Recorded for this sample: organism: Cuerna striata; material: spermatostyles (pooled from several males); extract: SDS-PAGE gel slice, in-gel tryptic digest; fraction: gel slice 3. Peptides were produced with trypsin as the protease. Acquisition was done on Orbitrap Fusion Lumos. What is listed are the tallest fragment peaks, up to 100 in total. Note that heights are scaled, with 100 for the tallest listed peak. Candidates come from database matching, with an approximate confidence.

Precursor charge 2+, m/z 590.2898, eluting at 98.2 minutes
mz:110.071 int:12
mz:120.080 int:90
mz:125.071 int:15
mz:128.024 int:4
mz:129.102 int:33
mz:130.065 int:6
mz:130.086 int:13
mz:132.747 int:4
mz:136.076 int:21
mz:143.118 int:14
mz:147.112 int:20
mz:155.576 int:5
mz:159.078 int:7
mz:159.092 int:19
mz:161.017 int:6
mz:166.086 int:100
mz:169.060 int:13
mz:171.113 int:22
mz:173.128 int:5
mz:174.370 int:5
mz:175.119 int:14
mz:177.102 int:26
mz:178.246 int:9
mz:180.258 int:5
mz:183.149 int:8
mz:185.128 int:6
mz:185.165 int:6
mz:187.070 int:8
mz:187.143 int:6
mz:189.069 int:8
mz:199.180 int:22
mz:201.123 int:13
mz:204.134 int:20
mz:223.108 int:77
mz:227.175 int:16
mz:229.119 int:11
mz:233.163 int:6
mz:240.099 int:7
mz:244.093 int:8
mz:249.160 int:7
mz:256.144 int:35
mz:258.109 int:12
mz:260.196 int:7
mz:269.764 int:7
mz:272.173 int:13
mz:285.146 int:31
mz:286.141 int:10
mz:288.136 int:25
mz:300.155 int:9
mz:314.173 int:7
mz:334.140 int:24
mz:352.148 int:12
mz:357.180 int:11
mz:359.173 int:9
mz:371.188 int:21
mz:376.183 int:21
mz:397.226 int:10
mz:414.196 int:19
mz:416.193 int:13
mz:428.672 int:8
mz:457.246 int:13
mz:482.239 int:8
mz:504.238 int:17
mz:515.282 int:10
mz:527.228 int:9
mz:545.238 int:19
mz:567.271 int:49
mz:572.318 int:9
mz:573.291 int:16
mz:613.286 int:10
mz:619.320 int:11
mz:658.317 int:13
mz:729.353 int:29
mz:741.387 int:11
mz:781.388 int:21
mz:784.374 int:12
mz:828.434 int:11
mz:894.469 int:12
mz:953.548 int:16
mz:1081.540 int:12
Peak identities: 166.09 (y1 +F), 223.11 (y2 +G), 352.15 (y3 +E), 189.07 (b2 +MG), 288.14 (b3 +V), 416.19 (b4 +Q), 545.24 (b5 +E), 658.32 (b6 +I), 729.35 (b7 +A), 828.43 (b8 +V), 334.14 (y3-H2O), 504.24 (y5-H2O), 527.23 (b5-H2O), 286.14 (internal VEG), 300.16 (internal AVE), 371.19 (internal QEI), 414.20 (internal GVQE), 120.08 (F immonium)
Matches:
#1 MGVQEIAVEGF: 0.99
Elemental formula: C52H82N12O17S
Calculated mass: 1178.5642 Da
Explained intensity: 39%
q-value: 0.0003
Specificity: one end was not made by the enzyme